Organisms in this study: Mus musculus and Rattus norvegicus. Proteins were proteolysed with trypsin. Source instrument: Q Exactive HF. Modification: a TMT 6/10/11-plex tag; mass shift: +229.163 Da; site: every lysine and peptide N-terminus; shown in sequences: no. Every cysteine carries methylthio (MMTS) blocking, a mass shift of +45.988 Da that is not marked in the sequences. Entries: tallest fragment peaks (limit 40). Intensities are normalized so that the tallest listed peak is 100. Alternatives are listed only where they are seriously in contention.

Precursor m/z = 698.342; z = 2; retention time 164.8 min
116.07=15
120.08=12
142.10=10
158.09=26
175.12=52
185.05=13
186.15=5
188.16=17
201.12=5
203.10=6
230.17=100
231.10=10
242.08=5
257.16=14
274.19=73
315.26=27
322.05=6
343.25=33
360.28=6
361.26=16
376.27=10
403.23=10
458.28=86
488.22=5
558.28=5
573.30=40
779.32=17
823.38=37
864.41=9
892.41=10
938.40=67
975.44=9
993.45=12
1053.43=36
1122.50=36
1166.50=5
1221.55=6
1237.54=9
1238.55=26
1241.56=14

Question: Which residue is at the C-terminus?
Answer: Arginine [R].

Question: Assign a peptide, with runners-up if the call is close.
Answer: LDDCGLTEVR
ID confidence: confident

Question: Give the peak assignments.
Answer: y1-NH3+ at 158.09 | y1+ at 175.12 | int(TE-CO) at 203.10 | intact tag at 230.17 | int(TE) at 231.10 | y2-NH3+ at 257.16 | y2+ at 274.19 | a1+ at 315.26 | int(DCG) at 322.05 | b1+ at 343.25 | y3+ at 403.23 | b2+ at 458.28 | b3+ at 573.30 | b5+ at 779.32 | y7+ at 823.38 | a6+ at 864.41 | b6+ at 892.41 | y8+ at 938.40 | b7-H2O+ at 975.44 | b7+ at 993.45 | y9+ at 1053.43 | b8+ at 1122.50

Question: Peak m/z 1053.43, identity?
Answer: Ion: y9+. m/z: 1053.43. Corresponds to the last 9 residues (DDCGLTEVR), charge 1+.

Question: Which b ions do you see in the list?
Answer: b1, b2, b3, b5, b6, b7 and b8.

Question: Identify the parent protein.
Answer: Ribonuclease inhibitor (Rnh1, Q91VI7, Mus musculus), residues 30 to 39; number of other genes with the same peptide: 1.